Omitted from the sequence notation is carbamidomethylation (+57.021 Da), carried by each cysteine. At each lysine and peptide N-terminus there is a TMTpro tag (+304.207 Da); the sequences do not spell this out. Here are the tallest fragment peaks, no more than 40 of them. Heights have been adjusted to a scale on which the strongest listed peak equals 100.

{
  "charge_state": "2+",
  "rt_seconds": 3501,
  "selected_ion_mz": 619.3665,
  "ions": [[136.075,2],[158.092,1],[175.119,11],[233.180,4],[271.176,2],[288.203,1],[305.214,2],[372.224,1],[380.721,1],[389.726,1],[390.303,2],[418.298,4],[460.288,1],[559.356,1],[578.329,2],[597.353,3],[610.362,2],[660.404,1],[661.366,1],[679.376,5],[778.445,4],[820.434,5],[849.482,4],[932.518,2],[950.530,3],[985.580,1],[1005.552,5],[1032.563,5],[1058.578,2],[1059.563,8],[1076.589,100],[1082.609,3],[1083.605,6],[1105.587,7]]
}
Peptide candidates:
1. LCTVATLR | 99%
Mods: only the fixed ones; Chemical formula: C47[13C]7H97N13[15N]2O15S; Monoisotopic mass: 1236.7185 Da; Matched intensity: 27%; Cleavages seen: 7 of 7; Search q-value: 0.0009; Taxon: Homo sapiens; Neutral mass: 1236.718 Da; Order not fixed by the main ion series: none
Annotated peaks: y1-NH3 158.092; y1 175.119; y2-NH3 271.176; y2 288.203; intact tag 305.214; y3-NH3 372.224; a1 390.303; b1 418.298; y4 460.288; y5 559.356; b2 578.329; p-H2O++ 610.362; y6 660.404; b3-H2O 661.366; b3 679.376; b4 778.445; y7 820.434; b5 849.482; b6-H2O 932.518; b6 950.530

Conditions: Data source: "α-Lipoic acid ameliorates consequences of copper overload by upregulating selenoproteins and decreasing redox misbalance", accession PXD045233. The biological material was derived from Mus musculus. Digestion of the proteins employed trypsin. Fragmentation method: HCD.